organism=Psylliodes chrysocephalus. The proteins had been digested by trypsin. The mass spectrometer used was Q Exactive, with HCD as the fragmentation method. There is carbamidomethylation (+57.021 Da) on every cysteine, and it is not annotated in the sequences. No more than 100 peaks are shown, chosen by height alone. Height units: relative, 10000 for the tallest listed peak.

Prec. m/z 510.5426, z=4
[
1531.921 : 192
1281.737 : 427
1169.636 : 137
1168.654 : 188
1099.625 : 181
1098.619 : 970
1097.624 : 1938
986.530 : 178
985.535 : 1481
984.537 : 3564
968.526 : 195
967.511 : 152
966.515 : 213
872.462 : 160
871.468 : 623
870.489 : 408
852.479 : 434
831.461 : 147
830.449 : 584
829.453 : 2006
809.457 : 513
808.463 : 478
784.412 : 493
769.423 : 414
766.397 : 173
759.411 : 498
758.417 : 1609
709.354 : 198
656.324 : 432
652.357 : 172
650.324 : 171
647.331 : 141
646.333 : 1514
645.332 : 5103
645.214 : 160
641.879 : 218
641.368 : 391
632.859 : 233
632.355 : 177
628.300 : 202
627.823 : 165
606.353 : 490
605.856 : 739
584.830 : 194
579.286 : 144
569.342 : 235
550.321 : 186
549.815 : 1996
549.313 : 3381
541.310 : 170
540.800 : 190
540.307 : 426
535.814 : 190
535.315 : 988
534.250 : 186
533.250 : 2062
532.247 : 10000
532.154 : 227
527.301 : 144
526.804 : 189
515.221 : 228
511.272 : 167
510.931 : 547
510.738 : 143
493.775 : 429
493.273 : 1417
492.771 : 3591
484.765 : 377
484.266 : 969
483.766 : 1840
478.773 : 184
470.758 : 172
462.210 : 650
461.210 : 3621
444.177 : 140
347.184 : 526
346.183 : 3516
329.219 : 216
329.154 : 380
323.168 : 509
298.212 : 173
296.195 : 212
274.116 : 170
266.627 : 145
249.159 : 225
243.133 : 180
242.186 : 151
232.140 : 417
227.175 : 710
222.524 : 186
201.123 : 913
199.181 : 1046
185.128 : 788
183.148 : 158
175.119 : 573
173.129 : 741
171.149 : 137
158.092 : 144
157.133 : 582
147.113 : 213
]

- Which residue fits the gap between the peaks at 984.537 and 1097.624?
  A gap of 113.087 fits leucine or isoleucine (L/I), residue mass 113.084.

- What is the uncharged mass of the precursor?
  2038.141 Da, where the mass equals 4 times (m/z − 1.00728).

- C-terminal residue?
  That is arginine (R).

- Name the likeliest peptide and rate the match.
  ISLKPETTNLLALLADNGR
Estimated confidence: confident, 99%

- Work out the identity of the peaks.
  157.133  LA-CO internal
158.092  y(1)-NH3
173.129  a(2)
175.119  y(1)
185.128  LA internal
199.181  LL-CO internal
201.123  b(2)
227.175  LL internal
232.140  y(2)
242.186  LK internal
266.627  y(5)^2+
296.195  b(3)-H2O
298.212  LLA internal
323.168  y(6)^2+
329.154  y(3)-NH3
329.219  SLK internal
346.183  y(3)
347.184  y(3) M+1
461.210  y(4)
462.210  y(4) M+1
483.766  b(9)-H2O^2+
484.266  b(9)-H2O^2+ M+1
484.765  b(9)-H2O^2+ M+2
492.771  b(9)^2+
493.273  b(9)^2+ M+1
493.775  b(9)^2+ M+2
515.221  y(5)-NH3
532.247  y(5)
533.250  y(5) M+1
534.250  y(5) M+2
540.307  b(10)-H2O^2+
540.800  b(10)-NH3^2+
549.313  b(10)^2+
549.815  b(10)^2+ M+1
550.321  b(10)^2+ M+2
605.856  b(11)^2+
606.353  b(11)^2+ M+1
628.300  y(6)-NH3
632.859  b(12)-NH3^2+
641.368  b(12)^2+
645.332  y(6)
646.333  y(6) M+1
647.331  y(6) M+2
656.324  PETTNL internal
758.417  y(7)
829.453  y(8)
830.449  y(8) M+1
852.479  b(8)-H2O
870.489  b(8)
984.537  b(9)
985.535  b(9) M+1
986.530  b(9) M+2
1097.624  b(10)
1098.619  b(10) M+1
1099.625  b(10) M+2
1281.737  b(12)

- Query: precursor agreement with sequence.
  The calculated m/z comes out at 510.5428, for an error of -0.5 ppm.

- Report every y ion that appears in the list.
  y1, y2, y3, y4, y5, y6, y7 and y8.

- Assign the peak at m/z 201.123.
  m/z 201.123 = b(2); the first 2 residues (IS), charge 1+.

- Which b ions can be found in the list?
  b2, b8, b9, b10, b11 and b12.